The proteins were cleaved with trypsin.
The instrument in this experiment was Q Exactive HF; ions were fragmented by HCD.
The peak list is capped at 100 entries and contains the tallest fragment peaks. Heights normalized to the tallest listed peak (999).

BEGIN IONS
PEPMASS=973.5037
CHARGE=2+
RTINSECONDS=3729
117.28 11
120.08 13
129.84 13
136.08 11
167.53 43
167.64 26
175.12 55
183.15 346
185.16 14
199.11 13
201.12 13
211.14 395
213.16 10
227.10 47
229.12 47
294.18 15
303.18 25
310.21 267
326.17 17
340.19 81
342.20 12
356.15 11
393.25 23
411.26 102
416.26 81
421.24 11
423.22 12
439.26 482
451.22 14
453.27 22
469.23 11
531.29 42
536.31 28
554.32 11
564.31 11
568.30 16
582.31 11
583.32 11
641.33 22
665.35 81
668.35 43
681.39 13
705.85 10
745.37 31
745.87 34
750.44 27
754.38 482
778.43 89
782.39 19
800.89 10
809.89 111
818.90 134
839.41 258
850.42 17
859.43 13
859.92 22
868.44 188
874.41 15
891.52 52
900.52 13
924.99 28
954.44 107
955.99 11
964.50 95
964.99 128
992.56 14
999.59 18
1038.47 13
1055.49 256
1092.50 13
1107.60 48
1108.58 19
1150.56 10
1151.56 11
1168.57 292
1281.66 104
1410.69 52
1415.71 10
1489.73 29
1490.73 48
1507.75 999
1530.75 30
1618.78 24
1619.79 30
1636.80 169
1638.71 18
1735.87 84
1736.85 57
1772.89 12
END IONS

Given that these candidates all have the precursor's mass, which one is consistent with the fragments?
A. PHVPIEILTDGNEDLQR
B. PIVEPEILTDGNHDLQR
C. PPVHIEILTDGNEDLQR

PIVEPEILTDGNHDLQR, choice B.

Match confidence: 99%
Fragment ions:
175.12  y1
303.18  y2
416.26  y3
531.29  y4
668.35  y5
782.39  y6
839.41  y7
954.44  y8
1055.49  y9
1168.57  y10
1281.66  y11
641.33  y11^2+
1410.69  y12
705.85  y12^2+
1507.75  y13
754.38  y13^2+
1636.80  y14
818.90  y14^2+
1735.87  y15
868.44  y15^2+
211.14  b2
310.21  b3
439.26  b4
536.31  b5
665.35  b6
778.43  b7
891.52  b8
992.56  b9
1107.60  b10
1415.71  b13
1530.75  b14
1038.47  y9-NH3
1150.56  y10-H2O
1489.73  y13-H2O
1490.73  y13-NH3
745.37  y13-H2O^2+
745.87  y13-NH3^2+
1618.78  y14-H2O
809.89  y14-H2O^2+
859.43  y15-H2O^2+
859.92  y15-NH3^2+
421.24  b4-H2O
183.15  a2
411.26  a4
750.44  a7
964.50  p-H2O^2+
964.99  p-NH3^2+
185.16  int(IV-CO)
199.11  int(EP-CO)
201.12  int(VE-CO)
213.16  int(IV)
227.10  int(EP)
229.12  int(VE)
326.17  int(VEP)
340.19  int(PEI)
342.20  int(IVE)
356.15  int(EPE)
453.27  int(PEIL)
469.23  int(EPEI)
554.32  int(PEILT)
1619.79  y14-H2O M+1